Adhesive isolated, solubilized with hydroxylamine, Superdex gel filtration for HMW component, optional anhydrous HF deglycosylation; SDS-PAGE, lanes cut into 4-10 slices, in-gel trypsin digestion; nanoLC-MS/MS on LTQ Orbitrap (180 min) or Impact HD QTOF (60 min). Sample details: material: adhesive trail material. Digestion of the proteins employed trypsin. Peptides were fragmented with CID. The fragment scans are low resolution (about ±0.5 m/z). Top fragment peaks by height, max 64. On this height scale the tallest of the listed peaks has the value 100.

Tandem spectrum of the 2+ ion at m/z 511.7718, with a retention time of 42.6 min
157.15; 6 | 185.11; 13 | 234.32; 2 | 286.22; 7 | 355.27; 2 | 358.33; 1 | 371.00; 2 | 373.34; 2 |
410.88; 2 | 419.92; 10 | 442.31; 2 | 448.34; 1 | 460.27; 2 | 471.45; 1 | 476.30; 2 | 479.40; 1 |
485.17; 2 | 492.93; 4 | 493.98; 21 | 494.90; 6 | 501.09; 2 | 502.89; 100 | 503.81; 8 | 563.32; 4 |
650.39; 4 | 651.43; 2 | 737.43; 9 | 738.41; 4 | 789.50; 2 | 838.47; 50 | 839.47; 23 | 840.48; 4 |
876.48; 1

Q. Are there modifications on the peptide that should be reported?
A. None.

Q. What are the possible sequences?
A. AITSSDTLSK (near certain)

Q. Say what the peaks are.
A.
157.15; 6 [a2] | 185.11; 13 [b2] | 234.32; 2 [y2] | 286.22; 7 [b3] | 355.27; 2 [b4-H2O] | 358.33; 1 [?] | 371.00; 2 [?] | 373.34; 2 [?] |
410.88; 2 [?] | 419.92; 10 [y8++] | 442.31; 2 [b5-H2O] | 448.34; 1 [y4] | 460.27; 2 [b5] | 471.45; 1 [?] | 476.30; 2 [?] | 479.40; 1 [?] |
485.17; 2 [?] | 492.93; 4 [?] | 493.98; 21 [?] | 494.90; 6 [?] | 501.09; 2 [?] | 502.89; 100 [p-H2O++] | 503.81; 8 [?] | 563.32; 4 [y5] |
650.39; 4 [y6] | 651.43; 2 [y6 13C] | 737.43; 9 [y7] | 738.41; 4 [y7 13C] | 789.50; 2 [b8] | 838.47; 50 [y8] | 839.47; 23 [y8 13C] | 840.48; 4 [?] |
876.48; 1 [b9]

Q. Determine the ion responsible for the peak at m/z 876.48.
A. The peak at m/z 876.48 is assigned to b9, which represents the first 9 residues (AITSSDTLS), charge 1+.

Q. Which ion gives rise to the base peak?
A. The signal at m/z 502.89 is annotated p-H2O++: the whole peptide after loss of water.

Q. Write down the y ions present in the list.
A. y2, y4, y5, y6, y7 and y8.